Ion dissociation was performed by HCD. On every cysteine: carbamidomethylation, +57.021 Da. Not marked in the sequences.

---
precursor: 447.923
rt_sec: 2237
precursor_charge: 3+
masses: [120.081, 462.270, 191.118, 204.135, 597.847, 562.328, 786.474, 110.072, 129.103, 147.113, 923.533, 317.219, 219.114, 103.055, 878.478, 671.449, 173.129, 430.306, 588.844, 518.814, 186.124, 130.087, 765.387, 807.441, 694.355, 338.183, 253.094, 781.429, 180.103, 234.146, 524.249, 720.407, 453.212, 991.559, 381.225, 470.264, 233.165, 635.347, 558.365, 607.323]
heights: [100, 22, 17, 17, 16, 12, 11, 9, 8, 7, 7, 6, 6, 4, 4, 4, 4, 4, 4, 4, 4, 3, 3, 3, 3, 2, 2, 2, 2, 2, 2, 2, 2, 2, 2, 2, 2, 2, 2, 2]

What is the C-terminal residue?
It is lysine (K).

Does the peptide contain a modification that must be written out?
No, there is none to report.

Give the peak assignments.
147.113 → y1 +K
204.135 → y2 +G
317.219 → y3 +L
430.306 → y4 +L
558.365 → y5 +Q
671.449 → y6 +L
786.474 → y7 +D
923.533 → y8 +H
462.270 → y8²⁺
518.814 → y9²⁺ +L
562.328 → y10²⁺ +S
597.847 → y11²⁺ +A
219.114 → b2 +FA
129.103 → y1-H2O
130.087 → y1-NH3
186.124 → y2-H2O
588.844 → y11-H2O²⁺
191.118 → a2
253.094 → int HD
338.183 → int SLH
453.212 → int SLHD
470.264 → int DLQL
110.072 → immonium H
120.081 → immonium F

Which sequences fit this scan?
FASLHDLQLLGK
Reliability: 99%

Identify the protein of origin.
Apolipoprotein B-100 (APOB, P04114), residues 786 to 797.

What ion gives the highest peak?
The signal at m/z 120.081 is annotated immonium F: the immonium ion of phenylalanine.